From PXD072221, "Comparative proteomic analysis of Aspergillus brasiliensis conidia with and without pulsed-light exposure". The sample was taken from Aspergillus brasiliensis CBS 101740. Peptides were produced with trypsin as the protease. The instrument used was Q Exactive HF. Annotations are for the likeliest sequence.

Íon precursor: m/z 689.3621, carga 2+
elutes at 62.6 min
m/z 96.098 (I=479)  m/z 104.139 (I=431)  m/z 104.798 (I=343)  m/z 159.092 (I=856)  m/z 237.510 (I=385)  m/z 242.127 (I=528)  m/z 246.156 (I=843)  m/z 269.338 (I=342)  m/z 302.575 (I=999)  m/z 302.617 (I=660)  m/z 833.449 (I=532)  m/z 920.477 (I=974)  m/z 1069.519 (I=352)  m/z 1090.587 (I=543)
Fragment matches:
y2+: 246.156
y7+: 833.449
y8+: 920.477
y10+: 1090.587
Imm-W: 159.092
Proposed sequence: WTGISPLYVDAR - very likely, 90%
Formula: C64H96N16O18
Mass error: +0.6 ppm
Protein's organism: Aspergillus brasiliensis
Residues the ladder does not order: W1-T2, G3-I4, P6-D10, A11-R12